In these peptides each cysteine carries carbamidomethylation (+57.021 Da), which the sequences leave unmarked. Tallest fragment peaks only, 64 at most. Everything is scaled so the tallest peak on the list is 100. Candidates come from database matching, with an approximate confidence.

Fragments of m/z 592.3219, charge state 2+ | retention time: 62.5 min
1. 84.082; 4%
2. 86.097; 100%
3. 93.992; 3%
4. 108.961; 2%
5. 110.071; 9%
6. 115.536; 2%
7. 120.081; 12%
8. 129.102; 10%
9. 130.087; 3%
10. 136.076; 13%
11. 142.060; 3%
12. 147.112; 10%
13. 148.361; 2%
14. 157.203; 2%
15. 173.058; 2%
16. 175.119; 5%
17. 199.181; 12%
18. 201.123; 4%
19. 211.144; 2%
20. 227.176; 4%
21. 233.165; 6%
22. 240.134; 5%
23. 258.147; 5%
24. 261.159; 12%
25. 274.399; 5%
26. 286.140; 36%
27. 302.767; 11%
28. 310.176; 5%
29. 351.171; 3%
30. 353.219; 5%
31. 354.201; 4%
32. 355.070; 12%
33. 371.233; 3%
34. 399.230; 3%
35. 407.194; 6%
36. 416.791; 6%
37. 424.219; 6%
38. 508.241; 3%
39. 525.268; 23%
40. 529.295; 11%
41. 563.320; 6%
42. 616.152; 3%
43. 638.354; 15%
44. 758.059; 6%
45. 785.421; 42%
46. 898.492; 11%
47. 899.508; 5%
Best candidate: GDLLFLTNYK
Est. probability: 0.99
Calculated mass: 1182.6285 Da
Share of listed intensity explained: 75%
Taxon: Drosophila melanogaster
Observed mass: 1182.629 Da
Annotation: 84.08 (K-NH3 immonium); 86.10 (L/I immonium); 120.08 (F immonium); 129.10 (y1-H2O); 130.09 (y1-NH3); 136.08 (Y immonium); 147.11 (y1); 173.06 (b2); 199.18 (int. LL-CO); 227.18 (int. LL); 233.17 (int. LF-CO); 258.15 (a3); 261.16 (int. LF); 286.14 (b3); 310.18 (y2); 371.23 (a4); 399.23 (b4); 407.19 (y3-NH3); 424.22 (y3); 508.24 (y4-NH3); 525.27 (y4); 638.35 (y5); 785.42 (y6); 898.49 (y7)

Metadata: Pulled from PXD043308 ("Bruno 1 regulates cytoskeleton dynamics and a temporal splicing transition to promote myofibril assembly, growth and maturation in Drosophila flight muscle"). The biological material was derived from Drosophila melanogaster. The study examines how the CELF family RNA-binding protein Bruno 1 (Bru1) controls myofibril assembly, growth and maturation and a developmental splicing transition in Drosophila indirect flight muscle. Whole-proteome label-free mass spectrometry compared control (w1118) and bru1 mutant (bru1M2) flight muscle at 72 h after puparium formation and in 1-day adults, with 4 biological replicates per genotype, alongside mRNA-Seq. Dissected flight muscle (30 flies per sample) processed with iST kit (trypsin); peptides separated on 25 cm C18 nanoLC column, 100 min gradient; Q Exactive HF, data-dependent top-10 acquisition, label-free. Sample details: material: flight muscle. The sample was digested using trypsin. The measurements used Q Exactive HF as the mass spectrometer and HCD for fragmentation.